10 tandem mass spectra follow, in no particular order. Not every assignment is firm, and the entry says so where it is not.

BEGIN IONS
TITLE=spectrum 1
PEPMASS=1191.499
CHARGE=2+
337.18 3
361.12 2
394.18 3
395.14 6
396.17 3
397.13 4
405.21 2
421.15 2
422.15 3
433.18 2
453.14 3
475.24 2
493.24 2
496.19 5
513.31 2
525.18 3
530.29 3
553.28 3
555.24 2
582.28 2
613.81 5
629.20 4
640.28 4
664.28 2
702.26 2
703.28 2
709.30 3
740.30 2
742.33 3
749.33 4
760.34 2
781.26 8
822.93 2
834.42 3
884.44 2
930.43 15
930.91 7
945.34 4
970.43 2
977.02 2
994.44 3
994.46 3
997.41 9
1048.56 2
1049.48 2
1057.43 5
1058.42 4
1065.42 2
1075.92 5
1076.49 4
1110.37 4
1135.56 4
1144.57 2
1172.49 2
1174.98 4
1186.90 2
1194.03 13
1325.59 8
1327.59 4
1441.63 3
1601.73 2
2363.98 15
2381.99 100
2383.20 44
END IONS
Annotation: 394.18 (y3) | 493.24 (y4) | 740.30 (y6) | 997.41 (y8) | 1325.59 (y11) | 1601.73 (y13) | 994.44 (y16++) | 395.14 (b3) | 781.26 (b6) | 475.24 (y4-H2O) | 2381.99 (p)
Best hit: AYC(+57.02)EPC(+57.02)YINTLEQC(+57.02)SVC(+57.02)SK (0.90)
Intensity explained: 38% | Precursor neutral mass: 2380.983 Da

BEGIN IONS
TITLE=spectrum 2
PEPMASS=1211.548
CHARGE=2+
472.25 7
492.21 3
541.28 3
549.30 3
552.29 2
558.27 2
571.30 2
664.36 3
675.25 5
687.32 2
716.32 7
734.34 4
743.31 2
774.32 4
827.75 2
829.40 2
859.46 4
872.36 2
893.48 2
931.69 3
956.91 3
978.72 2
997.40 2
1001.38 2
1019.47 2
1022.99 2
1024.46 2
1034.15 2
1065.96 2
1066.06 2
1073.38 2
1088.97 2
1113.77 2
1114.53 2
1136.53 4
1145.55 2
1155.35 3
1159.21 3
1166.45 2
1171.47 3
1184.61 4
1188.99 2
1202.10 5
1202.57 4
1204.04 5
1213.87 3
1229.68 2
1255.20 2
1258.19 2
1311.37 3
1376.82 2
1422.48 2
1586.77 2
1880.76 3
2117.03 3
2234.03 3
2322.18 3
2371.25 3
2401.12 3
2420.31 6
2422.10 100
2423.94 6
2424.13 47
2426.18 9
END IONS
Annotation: 664.36 (y5) | 893.48 (y7) | 675.25 (b8) | 774.32 (b9) | 2422.10 (p)
Best hit: AGAEGSSN(+0.98)VFSMFDQTQIQEFK (0.50)
Precursor neutral mass: 2421.081 Da

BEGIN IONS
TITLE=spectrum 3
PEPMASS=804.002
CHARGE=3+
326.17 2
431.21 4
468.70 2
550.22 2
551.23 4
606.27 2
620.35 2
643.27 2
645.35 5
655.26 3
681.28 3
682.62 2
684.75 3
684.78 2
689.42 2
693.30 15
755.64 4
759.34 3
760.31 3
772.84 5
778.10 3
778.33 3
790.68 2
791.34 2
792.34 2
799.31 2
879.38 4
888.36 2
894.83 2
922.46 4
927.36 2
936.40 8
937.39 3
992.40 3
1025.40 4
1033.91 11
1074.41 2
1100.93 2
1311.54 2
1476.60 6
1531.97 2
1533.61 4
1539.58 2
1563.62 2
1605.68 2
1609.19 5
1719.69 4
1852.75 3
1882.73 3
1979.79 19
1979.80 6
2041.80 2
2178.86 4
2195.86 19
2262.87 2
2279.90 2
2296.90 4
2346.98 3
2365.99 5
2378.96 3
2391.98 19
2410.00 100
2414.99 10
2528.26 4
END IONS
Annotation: none made
Best hit: none found
Precursor neutral mass: 2408.984 Da

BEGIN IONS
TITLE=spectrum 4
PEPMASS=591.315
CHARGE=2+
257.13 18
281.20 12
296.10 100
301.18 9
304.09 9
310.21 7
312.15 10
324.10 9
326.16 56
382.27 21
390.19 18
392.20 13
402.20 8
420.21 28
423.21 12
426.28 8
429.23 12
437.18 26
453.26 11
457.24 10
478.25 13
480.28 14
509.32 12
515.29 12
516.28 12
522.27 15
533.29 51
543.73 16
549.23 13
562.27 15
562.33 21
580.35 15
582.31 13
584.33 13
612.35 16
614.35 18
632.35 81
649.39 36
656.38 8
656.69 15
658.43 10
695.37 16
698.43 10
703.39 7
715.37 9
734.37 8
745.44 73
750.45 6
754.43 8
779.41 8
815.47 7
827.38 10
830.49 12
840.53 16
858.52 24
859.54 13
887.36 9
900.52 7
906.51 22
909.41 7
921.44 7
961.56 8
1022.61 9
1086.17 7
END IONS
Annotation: 420.21 (y4) | 533.29 (y5) | 632.35 (y6) | 745.44 (y7) | 858.52 (y8) | 324.10 (b2) | 437.18 (b3) | 402.20 (y4-H2O) | 515.29 (y5-H2O) | 614.35 (y6-H2O) | 840.53 (y8-H2O) | 296.10 (a2) | 582.31 (p-H2O++) | 429.23 (internal-VLTD)
Best hit: C(+57.02)YLIVLTDGK (0.99)
Intensity explained: 42% | Precursor neutral mass: 1180.615 Da

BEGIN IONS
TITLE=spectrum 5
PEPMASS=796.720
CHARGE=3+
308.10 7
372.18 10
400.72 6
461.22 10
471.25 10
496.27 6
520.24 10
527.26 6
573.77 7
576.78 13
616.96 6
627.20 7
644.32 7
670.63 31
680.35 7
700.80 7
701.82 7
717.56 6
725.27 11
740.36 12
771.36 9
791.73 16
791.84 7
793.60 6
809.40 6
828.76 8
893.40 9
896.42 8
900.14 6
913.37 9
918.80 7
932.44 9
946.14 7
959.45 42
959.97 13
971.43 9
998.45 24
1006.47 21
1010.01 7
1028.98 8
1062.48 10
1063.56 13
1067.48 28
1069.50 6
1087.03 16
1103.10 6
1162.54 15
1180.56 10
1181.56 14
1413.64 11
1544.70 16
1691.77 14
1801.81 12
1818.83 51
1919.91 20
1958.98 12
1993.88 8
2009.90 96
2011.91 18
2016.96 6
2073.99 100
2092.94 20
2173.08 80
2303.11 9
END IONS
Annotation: 1063.56 (y8) | 1818.83 (y14) | 959.45 (y15++) | 2016.96 (y16) | 2073.99 (y17) | 2173.08 (y18) | 1087.03 (y18++) | 372.18 (b4) | 471.25 (b5) | 1801.81 (y14-NH3) | 1028.98 (y17-NH3++)
Best hit: SQVGVVQFSDYN(+0.98)REEFQLNK (0.50) or SQVGVVQFSDYNREEFQLN(+0.98)K (0.10) or SQVGVVQ(+0.98)FSDYNREEFQLNK (0.10)
The fragments leave the site open.
Precursor neutral mass: 2387.138 Da

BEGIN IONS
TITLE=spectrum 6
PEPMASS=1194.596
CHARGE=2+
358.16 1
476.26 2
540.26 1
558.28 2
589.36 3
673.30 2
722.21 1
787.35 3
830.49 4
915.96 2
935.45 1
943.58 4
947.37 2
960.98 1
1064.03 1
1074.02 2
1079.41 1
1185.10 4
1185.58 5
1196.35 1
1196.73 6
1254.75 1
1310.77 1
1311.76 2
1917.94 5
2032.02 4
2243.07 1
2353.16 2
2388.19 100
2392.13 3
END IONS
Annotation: 476.26 (y4) | 589.36 (y5) | 830.49 (y7) | 943.58 (y8) | 1196.73 (y11) | 1310.77 (y13) | 915.96 (y17++) | 1917.94 (y18) | 358.16 (b3) | 558.28 (b5) | 673.30 (b6) | 787.35 (b7) | 947.37 (b8) | 540.26 (b5-H2O) | 1185.58 (p-H2O++) | 2388.19 (p)
Best hit: ELDLSN(+0.98)NC(+57.02)MGGPGVLQLLESLK (0.85) or ELDLSNN(+0.98)C(+57.02)MGGPGVLQLLESLK (0.15)
The fragments leave the site open.
Intensity explained: 84% | Precursor neutral mass: 2387.177 Da

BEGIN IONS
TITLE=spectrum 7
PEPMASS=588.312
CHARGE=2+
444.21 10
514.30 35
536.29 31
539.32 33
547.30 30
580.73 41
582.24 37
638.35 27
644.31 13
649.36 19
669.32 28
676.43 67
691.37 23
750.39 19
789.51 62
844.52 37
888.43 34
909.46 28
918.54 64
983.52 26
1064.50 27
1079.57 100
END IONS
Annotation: 676.43 (y5) | 789.51 (y6) | 918.54 (y7) | 888.43 (b7)
Best hit: PC(+57.02)ELIQFLR (0.95)
Intensity explained: 29% | Precursor neutral mass: 1174.609 Da

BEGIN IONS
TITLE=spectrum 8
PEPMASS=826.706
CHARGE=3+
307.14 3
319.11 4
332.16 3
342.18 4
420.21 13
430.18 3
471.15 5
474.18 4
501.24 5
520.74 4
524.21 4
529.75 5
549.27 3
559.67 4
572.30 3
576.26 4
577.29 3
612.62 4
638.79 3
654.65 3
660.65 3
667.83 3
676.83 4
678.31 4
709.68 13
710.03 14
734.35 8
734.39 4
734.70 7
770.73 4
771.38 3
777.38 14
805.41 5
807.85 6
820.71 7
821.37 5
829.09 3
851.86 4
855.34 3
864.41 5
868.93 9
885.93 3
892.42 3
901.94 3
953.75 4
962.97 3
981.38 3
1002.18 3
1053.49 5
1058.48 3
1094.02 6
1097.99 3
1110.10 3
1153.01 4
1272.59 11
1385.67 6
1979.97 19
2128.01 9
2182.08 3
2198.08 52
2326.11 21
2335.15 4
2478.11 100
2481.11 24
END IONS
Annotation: 307.14 (y2) | 549.27 (y4) | 678.31 (y5) | 777.38 (y6) | 864.41 (y7) | 501.24 (y8++) | 1058.48 (y9) | 529.75 (y9++) | 1272.59 (y11) | 1385.67 (y12) | 868.93 (y15++) | 1979.97 (y17) | 709.68 (y18+++) | 2198.08 (y19) | 807.85 (b14++) | 520.74 (y9-H2O++) | 820.71 (p-H2O+++) | 2478.11 (p)
Best hit: C(+47.98)EAFGWHTIIVDGHSVEELC(+57.02)K (0.80)
Precursor neutral mass: 2477.096 Da

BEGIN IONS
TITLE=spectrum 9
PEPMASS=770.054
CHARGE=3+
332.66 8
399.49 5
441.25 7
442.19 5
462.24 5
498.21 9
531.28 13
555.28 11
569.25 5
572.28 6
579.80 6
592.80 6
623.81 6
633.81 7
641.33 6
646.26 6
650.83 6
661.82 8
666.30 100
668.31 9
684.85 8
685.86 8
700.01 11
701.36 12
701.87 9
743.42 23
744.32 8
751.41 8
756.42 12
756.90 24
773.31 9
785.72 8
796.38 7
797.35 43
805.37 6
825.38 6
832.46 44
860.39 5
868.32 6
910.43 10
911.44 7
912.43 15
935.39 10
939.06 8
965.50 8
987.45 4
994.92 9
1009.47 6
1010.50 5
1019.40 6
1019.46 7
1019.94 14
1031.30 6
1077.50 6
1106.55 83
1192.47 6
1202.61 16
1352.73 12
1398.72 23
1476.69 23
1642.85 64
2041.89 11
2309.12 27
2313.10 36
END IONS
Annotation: 498.21 (y3) | 569.25 (y4) | 666.30 (y5) | 797.35 (y6) | 910.43 (y7) | 1106.55 (y9) | 1476.69 (y13) | 832.46 (b8) | 1202.61 (b12) | 1398.72 (b14) | 756.42 (b15++) | 1642.85 (b16) | 743.42 (b7-H2O) | 592.80 (b12-H2O++) | 641.33 (b13-H2O++)
Best hit: LKPSTAYAPEGSPVLMPAYC(+57.02)R (0.90)
Intensity explained: 51% | Precursor neutral mass: 2307.140 Da

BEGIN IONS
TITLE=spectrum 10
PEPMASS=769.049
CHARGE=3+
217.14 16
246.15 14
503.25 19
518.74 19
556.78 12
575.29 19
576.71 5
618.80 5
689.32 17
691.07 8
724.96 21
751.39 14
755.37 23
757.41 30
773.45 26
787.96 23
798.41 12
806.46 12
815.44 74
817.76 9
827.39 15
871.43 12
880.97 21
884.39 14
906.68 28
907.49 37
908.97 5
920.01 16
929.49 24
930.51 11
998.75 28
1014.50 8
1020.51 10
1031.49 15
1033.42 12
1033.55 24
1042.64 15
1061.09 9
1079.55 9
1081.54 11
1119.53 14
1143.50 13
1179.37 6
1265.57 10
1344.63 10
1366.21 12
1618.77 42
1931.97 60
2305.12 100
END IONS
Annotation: 246.15 (y2) | 503.25 (y5) | 815.44 (y8) | 908.97 (y17++) | 1931.97 (y18) | 1079.55 (y20++) | 1618.77 (b14) | 798.41 (y8-NH3) | 217.14 (a2) | 2305.12 (p)
Best hit: FPEDGPELEEVLIQLAAADAR with a sodium ion in place of a proton (+21.982 Da); the site is not settled (0.40)
Precursor neutral mass: 2304.125 Da

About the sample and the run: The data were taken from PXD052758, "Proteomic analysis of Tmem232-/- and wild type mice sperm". The sample was taken from Mus musculus. Proteolysis: trypsin. Data were collected on timsTOF Pro. Charge deconvolution was applied to those fragments whose charge was readable.